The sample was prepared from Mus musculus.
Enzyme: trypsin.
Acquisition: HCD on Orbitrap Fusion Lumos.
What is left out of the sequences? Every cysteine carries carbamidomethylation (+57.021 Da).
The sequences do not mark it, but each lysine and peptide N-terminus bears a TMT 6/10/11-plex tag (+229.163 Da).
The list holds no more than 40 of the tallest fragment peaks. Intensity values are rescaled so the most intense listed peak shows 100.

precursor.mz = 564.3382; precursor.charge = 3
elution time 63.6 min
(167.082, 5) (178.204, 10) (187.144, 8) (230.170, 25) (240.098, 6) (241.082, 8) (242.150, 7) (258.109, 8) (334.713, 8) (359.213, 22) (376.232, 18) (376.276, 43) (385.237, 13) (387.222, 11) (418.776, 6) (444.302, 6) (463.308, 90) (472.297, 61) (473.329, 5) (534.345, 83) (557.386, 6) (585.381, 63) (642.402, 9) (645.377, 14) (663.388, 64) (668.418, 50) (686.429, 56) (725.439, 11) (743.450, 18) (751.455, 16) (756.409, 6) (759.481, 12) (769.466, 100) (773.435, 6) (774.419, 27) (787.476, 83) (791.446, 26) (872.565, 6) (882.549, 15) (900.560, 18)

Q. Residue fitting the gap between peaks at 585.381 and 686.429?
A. The step is 101.048; threonine (T) has residue mass 101.048 and matches it.

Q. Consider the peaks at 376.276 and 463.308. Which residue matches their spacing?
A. The two peaks differ by 87.032; this matches serine (S), residue mass 87.032.

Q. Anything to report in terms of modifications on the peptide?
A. None.

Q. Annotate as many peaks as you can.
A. {"230.17": "whole tag", "240.10": "QE-H2O internal", "242.15": "LQ internal", "258.11": "QE internal", "359.21": "b1", "376.28": "y1", "387.22": "y5-H2O++", "444.30": "a2", "463.31": "y2", "472.30": "b2", "534.35": "y3", "557.39": "a3", "585.38": "b3", "645.38": "y4-H2O", "663.39": "y4", "668.42": "b4-H2O", "686.43": "b4", "759.48": "a5", "769.47": "b5-H2O", "773.44": "y5-H2O", "774.42": "y5-NH3", "787.48": "b5", "791.45": "y5", "872.57": "a6", "882.55": "b6-H2O", "900.56": "b6"}

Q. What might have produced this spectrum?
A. ELLTTLQEASK
Confidence in the match: 99%